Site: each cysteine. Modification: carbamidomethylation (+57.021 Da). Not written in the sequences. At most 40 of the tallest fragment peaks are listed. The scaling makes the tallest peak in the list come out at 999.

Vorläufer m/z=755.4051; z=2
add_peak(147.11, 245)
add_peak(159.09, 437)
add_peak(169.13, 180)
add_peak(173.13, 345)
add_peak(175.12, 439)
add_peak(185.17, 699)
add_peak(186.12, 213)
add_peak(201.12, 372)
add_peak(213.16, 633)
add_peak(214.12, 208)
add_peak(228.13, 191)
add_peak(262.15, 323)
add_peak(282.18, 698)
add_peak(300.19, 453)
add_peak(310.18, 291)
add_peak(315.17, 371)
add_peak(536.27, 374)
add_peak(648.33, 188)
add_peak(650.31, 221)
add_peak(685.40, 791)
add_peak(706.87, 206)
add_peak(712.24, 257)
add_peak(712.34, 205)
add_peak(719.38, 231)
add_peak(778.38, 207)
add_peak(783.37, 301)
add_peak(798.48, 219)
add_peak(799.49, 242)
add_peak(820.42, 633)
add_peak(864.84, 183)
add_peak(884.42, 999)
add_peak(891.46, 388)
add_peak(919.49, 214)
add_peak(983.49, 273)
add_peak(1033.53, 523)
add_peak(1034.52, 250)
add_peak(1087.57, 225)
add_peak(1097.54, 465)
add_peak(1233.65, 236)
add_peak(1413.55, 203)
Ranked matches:
1. VLSINVTASAM(ox)M(ox)IK (high, 99%)
Mods: oxidation on M11 and oxidation on M12
Elemental formula: C64H116N16O21S2
Intensity explained: 54%
Backbone bonds with an ion: 8 of 13
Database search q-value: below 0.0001
Order taken from the database: V1-L2, S9-I13
Fragment matches:
add_peak(147.11, 245) y1
add_peak(159.09, 437) none
add_peak(169.13, 180) none
add_peak(173.13, 345) none
add_peak(175.12, 439) none
add_peak(185.17, 699) a2
add_peak(186.12, 213) none
add_peak(201.12, 372) none
add_peak(213.16, 633) b2
add_peak(214.12, 208) none
add_peak(228.13, 191) none
add_peak(262.15, 323) none
add_peak(282.18, 698) b3-H2O
add_peak(300.19, 453) b3
add_peak(310.18, 291) none
add_peak(315.17, 371) internal SIN
add_peak(536.27, 374) none
add_peak(648.33, 188) y6-CH4SO
add_peak(650.31, 221) none
add_peak(685.40, 791) none
add_peak(706.87, 206) none
add_peak(712.24, 257) none
add_peak(712.34, 205) y6
add_peak(719.38, 231) y7-CH4SO
add_peak(778.38, 207) none
add_peak(783.37, 301) y7
add_peak(798.48, 219) b8
add_peak(799.49, 242) none
add_peak(820.42, 633) y8-CH4SO
add_peak(864.84, 183) none
add_peak(884.42, 999) y8
add_peak(891.46, 388) none
add_peak(919.49, 214) y9-CH4SO
add_peak(983.49, 273) y9
add_peak(1033.53, 523) y10-CH4SO
add_peak(1034.52, 250) none
add_peak(1087.57, 225) none
add_peak(1097.54, 465) y10
add_peak(1233.65, 236) y12-CH4SO
add_peak(1413.55, 203) none

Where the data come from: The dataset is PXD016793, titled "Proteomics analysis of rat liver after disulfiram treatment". Source species: Rattus norvegicus. Sample details: strain: Sprague-Dawley; material: liver; treatment: none (standard diet alone); dose: 0 mg/kg body weight; medium: standard diet; time: 12 weeks. Protease used: trypsin. Acquired on Q Exactive with HCD.